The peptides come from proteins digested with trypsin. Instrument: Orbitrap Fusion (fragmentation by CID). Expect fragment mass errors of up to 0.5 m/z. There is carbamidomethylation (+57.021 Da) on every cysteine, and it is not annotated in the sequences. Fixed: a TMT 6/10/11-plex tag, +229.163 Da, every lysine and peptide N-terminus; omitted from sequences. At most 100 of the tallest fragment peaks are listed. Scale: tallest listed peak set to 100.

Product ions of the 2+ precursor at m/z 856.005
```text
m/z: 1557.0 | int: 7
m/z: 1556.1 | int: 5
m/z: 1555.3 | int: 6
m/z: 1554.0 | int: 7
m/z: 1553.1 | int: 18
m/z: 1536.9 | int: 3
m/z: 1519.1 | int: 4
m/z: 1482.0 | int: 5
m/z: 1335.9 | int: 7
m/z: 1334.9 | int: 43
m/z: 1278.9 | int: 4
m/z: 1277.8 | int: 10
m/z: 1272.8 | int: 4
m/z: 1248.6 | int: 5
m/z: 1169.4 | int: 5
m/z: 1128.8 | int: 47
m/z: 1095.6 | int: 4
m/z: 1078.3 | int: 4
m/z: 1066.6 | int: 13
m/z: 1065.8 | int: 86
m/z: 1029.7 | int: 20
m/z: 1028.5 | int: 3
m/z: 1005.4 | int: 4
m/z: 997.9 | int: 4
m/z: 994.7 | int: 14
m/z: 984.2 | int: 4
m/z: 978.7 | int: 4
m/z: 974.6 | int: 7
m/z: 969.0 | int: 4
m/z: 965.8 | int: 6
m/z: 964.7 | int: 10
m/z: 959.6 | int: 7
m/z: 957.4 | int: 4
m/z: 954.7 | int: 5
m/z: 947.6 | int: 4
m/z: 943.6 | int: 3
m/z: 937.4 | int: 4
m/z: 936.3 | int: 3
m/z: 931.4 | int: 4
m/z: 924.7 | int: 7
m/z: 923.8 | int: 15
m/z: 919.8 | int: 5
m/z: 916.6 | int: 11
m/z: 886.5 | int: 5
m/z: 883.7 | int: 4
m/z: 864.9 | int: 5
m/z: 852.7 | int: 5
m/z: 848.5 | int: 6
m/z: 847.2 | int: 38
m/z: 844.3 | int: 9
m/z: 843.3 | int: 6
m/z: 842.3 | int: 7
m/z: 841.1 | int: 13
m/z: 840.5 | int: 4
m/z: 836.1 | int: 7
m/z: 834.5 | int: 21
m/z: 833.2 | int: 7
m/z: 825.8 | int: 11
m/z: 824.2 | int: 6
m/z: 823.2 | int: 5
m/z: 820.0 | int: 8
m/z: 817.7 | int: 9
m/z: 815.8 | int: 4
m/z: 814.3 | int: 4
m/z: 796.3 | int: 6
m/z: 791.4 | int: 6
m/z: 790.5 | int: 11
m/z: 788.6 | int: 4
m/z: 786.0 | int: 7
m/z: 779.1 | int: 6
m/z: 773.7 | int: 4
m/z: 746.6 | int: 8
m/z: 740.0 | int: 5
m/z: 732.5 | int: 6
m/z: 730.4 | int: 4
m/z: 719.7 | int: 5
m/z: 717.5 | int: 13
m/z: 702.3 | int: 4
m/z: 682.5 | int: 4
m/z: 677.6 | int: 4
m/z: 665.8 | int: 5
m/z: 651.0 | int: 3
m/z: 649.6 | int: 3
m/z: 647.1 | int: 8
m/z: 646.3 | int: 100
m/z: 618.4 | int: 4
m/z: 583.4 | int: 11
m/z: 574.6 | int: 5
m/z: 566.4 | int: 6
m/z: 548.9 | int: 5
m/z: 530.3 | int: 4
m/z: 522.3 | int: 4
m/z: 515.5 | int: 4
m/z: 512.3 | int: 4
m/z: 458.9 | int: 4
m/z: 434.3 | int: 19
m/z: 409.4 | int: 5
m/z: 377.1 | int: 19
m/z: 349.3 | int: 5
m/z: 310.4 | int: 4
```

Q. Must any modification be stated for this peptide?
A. Negative.

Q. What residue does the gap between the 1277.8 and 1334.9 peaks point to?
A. The spacing comes out at 57.1. That corresponds to glycine (G), residue mass 57.0.

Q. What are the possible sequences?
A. FGPDAAAGLVPLVVR (confidence 0.99)

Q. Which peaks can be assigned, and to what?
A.
y5: 583.4
y6: 682.5
y8: 852.7
y9: 923.8
y10: 994.7
y11: 1065.8
y13: 1277.8
y14: 1334.9
b1: 377.1
b2: 434.3
b4: 646.3
b5: 717.5
b6: 788.6
b8: 916.6
b9: 1029.7
b10: 1128.8
b14: 1536.9
y5-NH3: 566.4
b14-H2O: 1519.1
a1: 349.3
a4: 618.4
precursor-H2O++: 847.2
y9 13C: 924.7
y11 13C: 1066.6
y13 13C: 1278.9
y14 13C: 1335.9

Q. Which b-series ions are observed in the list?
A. b1, b2, b4, b5, b6, b8, b9, b10 and b14.

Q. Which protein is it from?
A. Rab-interacting lysosomal protein (Rilp, Q5ND29), residues 45 to 59.